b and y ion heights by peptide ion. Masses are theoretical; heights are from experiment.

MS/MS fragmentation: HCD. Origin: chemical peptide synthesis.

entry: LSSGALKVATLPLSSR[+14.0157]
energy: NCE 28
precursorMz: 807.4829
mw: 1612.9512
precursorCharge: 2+
peak_mz: [189.135, 201.123, 416.214, 529.298, 543.338, 573.336, 599.880, 635.398, 657.393, 663.909, 686.420, 707.425, 750.941, 756.461, 787.467, 827.499, 858.504, 928.546, 957.573, 1041.630, 1085.668, 1198.752]
intensity: [6, 2, 23, 21, 12, 35, 11, 2, 15, 7, 14, 21, 16, 45, 36, 18, 96, 6, 100, 14, 51, 14]
assignment: ["y1", "b2", "b5", "b6", "y10^2", "y5", "y11^2", "y12^2", "b7", "y13^2", "y6", "y14^2", "y15^2", "b8", "y7", "b9", "y8", "b10", "y9", "b11", "y10", "y11"]

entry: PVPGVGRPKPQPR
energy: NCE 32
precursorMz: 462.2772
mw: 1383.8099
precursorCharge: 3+
peak_mz: [175.119, 197.128, 468.280, 497.283, 517.815, 546.325, 594.852, 644.386, 722.431]
intensity: [1, 7, 2, 2, 2, 13, 100, 2, 2]
assignment: ["y1", "b2", "y8^2", "y4", "y9^2", "y10^2", "y11^2", "y12^2", "y6"]

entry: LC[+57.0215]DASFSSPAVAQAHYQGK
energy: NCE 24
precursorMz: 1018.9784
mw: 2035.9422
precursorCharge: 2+
peak_mz: [204.134, 274.122, 332.193, 389.149, 460.186, 495.256, 547.218, 632.315, 672.339, 694.286, 703.352, 781.319, 789.389, 824.908, 831.411, 868.351, 882.421, 902.448, 962.436, 1036.440, 1072.553, 1135.509, 1169.606, 1206.546, 1256.638, 1343.670, 1405.642, 1490.739, 1542.701, 1577.771, 1648.808, 1705.764, 1763.835, 1833.823]
intensity: [6, 10, 12, 18, 14, 16, 10, 15, 2, 11, 18, 10, 10, 25, 14, 13, 20, 44, 17, 3, 5, 11, 100, 4, 51, 48, 4, 24, 14, 17, 3, 7, 9, 7]
assignment: ["y2", "b2", "y3", "b3", "b4", "y4", "b5", "y5", "y13^2", "b6", "y6", "b7", "y15^2", "y16^2", "y7", "b8", "y17^2", "y8", "y18^2", "b10", "y10", "b11", "y11", "b12", "y12", "y13", "b14", "y14", "b15", "y15", "y16", "b16", "y17", "b17"]

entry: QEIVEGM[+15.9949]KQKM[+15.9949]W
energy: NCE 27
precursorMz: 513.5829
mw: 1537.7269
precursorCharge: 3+
peak_mz: [205.097, 258.108, 352.133, 368.694, 371.193, 442.212, 470.723, 480.228, 535.244, 584.778, 594.308, 608.286, 641.320, 667.826, 705.841, 736.381, 940.438, 1069.480]
intensity: [8, 8, 9, 2, 2, 3, 36, 7, 79, 100, 2, 4, 55, 5, 9, 5, 3, 2]
assignment: ["y1", "b2", "y2", "y5^2", "b3", "y6^2", "y7^2", "y3", "y8^2", "y9^2", "b10^2", "y4", "y10^2", "b11^2", "y11^2", "y5", "y7", "y8"]

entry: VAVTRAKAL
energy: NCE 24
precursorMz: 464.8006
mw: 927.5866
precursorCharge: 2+
peak_mz: [132.102, 171.113, 203.139, 270.181, 331.234, 363.735, 371.229, 379.748, 399.253, 402.271, 415.266, 527.330, 558.372, 598.367, 659.420, 726.462, 758.488, 797.499, 829.525]
intensity: [8, 60, 40, 11, 3, 25, 3, 53, 100, 3, 51, 6, 7, 6, 46, 55, 81, 8, 34]
assignment: ["y1", "b2", "y2", "b3", "y3", "b7^2", "b4", "y7^2", "b8^2", "y4", "y8^2", "b5", "y5", "b6", "y6", "b7", "y7", "b8", "y8"]